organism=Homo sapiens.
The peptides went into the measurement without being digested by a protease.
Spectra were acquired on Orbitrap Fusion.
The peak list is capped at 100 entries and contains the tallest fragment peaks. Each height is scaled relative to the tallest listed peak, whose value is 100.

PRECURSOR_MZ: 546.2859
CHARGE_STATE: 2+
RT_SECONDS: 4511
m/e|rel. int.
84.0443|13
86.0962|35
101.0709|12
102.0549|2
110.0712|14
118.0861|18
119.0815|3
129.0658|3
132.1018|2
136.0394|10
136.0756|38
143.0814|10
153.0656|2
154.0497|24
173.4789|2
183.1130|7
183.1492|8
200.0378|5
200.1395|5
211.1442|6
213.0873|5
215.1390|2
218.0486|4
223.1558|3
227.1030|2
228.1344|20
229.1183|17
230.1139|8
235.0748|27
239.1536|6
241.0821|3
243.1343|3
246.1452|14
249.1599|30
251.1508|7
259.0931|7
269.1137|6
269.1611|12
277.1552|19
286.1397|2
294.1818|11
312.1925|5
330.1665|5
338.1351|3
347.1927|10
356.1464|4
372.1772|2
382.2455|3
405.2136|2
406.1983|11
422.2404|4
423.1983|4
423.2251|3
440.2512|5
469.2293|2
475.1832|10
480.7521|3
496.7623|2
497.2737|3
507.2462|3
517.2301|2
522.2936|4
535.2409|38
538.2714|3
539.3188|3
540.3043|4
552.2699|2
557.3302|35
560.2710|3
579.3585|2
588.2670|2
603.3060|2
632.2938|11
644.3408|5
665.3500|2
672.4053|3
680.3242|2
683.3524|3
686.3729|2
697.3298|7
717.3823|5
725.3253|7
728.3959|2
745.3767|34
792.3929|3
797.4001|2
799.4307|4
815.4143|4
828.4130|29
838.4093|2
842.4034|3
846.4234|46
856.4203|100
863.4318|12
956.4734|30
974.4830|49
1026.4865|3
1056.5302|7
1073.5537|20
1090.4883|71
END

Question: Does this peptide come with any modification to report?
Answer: None.

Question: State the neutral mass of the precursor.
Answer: The neutral mass is 1090.557 Da, from (m/z − 1.00728) × 2.

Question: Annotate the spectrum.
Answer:
  118.0861 y1 +V
  246.1452 y2 +Q
  347.1927 y3 +T
  557.3302 y5 +PL
  686.3729 y6 +E
  815.4143 y7 +E
  277.1552 b2 +YL
  406.1983 b3 +E
  535.2409 b4 +E
  632.2938 b5 +P
  745.3767 b6 +L
  846.4234 b7 +T
  974.4830 b8 +Q
  228.1344 y2-H2O
  229.1183 y2-NH3
  330.1665 y3-NH3
  539.3188 y5-H2O
  540.3043 y5-NH3
  797.4001 y7-H2O
  517.2301 b4-H2O
  828.4130 b7-H2O
  956.4734 b8-H2O
  249.1599 a2
  507.2462 a4
  717.3823 a6
  183.1492 int. PL-CO
  211.1442 int. PL
  215.1390 int. LT
  227.1030 int. EP
  230.1139 int. TQ
  241.0821 int. EE-H2O
  243.1343 int. LE
  259.0931 int. EE
  294.1818 int. PLT-H2O
  312.1925 int. PLT
  338.1351 int. EEP-H2O
  356.1464 int. EEP
  372.1772 int. LEE
  440.2512 int. PLTQ
  469.2293 int. LEEP
  84.0443 imm(E-H2O)
  86.0962 imm(L/I)
  101.0709 imm(Q)
  102.0549 imm(E)
  136.0756 imm(Y)

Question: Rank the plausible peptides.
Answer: YLEEPLTQV
Reliability: confident
Could also be: none in contention
Probably mixed in: SM[+15.9949]PDFDLHL [z=2] - y1 132.1018, b2 235.0748, y2 269.1611, y3 382.2455, y4 497.2737, y5 644.3408, y7 856.4203